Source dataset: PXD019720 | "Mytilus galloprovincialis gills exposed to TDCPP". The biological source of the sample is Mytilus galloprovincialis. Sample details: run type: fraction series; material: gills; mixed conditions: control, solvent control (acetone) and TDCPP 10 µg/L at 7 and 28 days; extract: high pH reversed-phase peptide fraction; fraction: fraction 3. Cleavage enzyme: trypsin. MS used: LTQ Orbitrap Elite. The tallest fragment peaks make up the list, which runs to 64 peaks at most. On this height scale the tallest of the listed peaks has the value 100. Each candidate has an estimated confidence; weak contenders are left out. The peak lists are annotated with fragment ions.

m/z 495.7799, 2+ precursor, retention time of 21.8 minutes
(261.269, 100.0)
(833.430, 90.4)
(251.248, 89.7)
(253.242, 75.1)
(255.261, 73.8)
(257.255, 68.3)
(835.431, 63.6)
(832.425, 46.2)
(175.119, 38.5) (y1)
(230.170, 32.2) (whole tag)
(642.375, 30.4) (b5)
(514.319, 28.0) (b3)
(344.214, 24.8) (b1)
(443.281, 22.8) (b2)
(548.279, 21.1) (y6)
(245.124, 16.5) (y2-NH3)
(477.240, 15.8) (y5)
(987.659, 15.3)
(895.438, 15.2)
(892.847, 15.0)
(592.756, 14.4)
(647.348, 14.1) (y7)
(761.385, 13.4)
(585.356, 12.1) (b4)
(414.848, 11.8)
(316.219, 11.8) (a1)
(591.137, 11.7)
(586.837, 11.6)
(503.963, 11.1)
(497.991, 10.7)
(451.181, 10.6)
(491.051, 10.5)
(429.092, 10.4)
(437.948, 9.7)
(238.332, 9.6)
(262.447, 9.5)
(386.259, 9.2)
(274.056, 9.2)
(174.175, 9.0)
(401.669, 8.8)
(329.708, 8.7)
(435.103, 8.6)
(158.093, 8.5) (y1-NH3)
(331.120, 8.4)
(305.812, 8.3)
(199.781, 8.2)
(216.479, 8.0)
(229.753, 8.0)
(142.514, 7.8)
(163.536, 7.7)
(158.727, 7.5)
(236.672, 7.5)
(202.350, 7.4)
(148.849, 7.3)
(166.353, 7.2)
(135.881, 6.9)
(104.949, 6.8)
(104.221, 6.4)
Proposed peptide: (tmt)-NVAAGSSR (0.99)
Modifications: a TMT 6/10/11-plex tag on the N-terminus
Formula: C37[13C]4H72N13[15N]O14
Theoretical neutral mass: 989.5457 Da
Mass error: -0.5 ppm
Bonds covered: 6 of 7
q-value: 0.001
Precursor neutral mass: 989.545 Da
Order taken from the database: none